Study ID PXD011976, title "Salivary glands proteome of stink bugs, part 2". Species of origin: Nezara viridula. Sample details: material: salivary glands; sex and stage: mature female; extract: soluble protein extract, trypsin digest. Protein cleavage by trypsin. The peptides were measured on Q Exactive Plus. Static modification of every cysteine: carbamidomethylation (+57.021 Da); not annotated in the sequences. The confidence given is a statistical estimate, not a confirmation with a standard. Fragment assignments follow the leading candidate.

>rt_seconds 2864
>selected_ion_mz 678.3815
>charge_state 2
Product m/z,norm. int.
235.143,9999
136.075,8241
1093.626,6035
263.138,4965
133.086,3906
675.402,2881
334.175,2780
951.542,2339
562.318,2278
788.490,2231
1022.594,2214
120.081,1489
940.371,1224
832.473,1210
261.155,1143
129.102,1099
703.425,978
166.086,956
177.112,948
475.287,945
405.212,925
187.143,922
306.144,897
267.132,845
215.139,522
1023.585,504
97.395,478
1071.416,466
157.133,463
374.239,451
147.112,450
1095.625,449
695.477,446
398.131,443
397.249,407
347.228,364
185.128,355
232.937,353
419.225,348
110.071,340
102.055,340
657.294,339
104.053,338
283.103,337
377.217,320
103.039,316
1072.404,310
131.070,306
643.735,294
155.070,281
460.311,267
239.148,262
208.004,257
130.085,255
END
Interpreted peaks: y1 +K at 147.112, y3 +GG at 261.155, y4 +L at 374.239, y5 +T at 475.287, y6 +S at 562.318, y7 +L at 675.402, y8 +L at 788.490, y9 +Y at 951.542, y10 +A at 1022.594, y11 +A at 1093.626, b2 +YV at 263.138, b3 +A at 334.175, b4 +A at 405.212, y1-H2O at 129.102, y1-NH3 at 130.085, a2 at 235.143, a4 at 377.217, internal TL-CO at 187.143, internal TL at 215.139, internal AAY at 306.144, internal AAYL at 419.225, Imm-Y at 136.075
Best hit: YVAAYLLSTLGGK (confidence 0.99)
PTMs: none
Monoisotopic mass: 1354.7497 Da
Explained intensity: 72%
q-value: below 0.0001
Protein match: Large ribosomal subunit protein P2 (NEZAVI_LOCUS11317, A0A9P0HH95)
Residues: 3-15
Residues the ladder does not order: Y1-V2